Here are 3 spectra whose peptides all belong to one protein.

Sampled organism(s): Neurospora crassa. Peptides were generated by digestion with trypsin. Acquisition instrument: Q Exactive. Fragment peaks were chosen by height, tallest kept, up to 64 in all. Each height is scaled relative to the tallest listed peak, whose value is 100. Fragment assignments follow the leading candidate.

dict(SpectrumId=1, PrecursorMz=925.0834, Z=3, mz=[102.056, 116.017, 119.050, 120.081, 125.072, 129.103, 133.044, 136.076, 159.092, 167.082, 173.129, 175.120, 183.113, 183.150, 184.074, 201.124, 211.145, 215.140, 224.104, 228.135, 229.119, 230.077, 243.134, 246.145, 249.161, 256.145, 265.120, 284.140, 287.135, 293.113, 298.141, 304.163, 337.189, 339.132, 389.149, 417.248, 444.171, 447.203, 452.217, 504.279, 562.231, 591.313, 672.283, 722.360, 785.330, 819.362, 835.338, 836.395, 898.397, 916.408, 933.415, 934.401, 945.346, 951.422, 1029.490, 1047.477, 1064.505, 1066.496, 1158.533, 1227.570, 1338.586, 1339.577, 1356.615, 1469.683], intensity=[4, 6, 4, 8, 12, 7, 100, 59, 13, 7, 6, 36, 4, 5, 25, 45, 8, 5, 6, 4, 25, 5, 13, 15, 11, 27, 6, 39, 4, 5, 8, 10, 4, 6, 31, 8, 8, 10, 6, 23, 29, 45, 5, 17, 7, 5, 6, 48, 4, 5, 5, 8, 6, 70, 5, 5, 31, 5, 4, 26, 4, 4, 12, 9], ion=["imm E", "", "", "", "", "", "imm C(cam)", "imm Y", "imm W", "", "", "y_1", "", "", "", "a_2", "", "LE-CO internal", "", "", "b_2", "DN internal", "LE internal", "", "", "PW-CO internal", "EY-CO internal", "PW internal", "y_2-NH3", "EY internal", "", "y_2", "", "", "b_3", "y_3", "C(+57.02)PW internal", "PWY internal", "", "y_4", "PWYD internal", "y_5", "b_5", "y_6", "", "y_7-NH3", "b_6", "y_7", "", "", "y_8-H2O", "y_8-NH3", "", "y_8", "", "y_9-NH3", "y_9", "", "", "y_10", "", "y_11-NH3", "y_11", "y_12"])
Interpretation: DLC(+57.02)PWYDGPSLLEYLDNMSSLER
ID confidence: confident
Alternative assignments: none

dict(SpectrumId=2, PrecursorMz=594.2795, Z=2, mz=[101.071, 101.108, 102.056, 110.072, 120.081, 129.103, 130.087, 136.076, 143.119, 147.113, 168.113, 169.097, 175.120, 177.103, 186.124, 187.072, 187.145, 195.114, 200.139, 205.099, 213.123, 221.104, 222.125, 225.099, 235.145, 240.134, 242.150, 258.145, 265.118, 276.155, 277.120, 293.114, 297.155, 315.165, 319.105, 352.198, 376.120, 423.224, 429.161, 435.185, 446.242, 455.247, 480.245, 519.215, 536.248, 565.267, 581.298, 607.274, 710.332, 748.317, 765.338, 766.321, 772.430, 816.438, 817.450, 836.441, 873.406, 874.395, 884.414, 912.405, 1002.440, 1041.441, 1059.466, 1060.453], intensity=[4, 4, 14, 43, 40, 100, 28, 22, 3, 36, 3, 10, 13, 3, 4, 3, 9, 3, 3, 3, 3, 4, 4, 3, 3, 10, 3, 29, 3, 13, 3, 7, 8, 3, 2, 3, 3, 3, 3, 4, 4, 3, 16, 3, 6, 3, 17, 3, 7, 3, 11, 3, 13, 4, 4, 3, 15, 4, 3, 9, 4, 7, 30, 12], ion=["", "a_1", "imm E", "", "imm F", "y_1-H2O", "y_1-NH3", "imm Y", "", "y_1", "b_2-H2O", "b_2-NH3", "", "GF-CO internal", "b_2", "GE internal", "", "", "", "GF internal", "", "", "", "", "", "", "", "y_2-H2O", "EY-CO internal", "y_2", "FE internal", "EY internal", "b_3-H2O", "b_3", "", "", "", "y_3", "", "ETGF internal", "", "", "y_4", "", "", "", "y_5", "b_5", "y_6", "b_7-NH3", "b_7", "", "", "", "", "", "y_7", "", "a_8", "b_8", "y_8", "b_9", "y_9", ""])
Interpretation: KGEYETGFEK
ID confidence: confident
Alternative assignments: none

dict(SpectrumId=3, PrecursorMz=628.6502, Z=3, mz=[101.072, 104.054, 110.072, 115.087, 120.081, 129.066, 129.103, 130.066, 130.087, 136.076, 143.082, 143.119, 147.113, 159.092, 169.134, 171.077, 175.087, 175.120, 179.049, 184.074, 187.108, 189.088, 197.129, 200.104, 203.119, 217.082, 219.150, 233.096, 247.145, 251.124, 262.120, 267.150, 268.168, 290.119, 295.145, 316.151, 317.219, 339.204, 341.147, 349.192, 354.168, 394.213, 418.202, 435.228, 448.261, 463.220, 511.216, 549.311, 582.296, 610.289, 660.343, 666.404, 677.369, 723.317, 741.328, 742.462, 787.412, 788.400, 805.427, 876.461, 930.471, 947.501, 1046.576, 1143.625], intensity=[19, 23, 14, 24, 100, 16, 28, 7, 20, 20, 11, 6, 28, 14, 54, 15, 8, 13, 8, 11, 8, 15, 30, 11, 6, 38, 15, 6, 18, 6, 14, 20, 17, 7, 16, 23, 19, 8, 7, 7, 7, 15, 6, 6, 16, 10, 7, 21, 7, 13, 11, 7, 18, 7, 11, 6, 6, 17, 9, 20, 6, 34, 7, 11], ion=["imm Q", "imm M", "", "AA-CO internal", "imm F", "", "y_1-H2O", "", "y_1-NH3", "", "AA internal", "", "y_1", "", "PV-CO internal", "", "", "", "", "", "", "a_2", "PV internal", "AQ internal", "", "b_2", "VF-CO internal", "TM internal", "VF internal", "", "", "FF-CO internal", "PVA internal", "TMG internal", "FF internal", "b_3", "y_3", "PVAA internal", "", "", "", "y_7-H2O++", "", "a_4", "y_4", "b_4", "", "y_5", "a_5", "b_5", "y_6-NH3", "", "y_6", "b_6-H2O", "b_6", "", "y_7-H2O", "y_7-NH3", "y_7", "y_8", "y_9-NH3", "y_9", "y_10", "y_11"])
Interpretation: TDVFFMPVAAQQTMGIK
ID confidence: confident
Alternative assignments: none

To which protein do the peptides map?
Elongation factor 1-alpha (NCU04790, V5IKU8).

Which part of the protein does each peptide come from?
KGEYETGFEK (411-420), TDVFFMPVAAQQTMGIK (478-494), DLCPWYDGPSLLEYLDNMSSLER (500-522).

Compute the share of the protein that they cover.
50/730 residues (7%).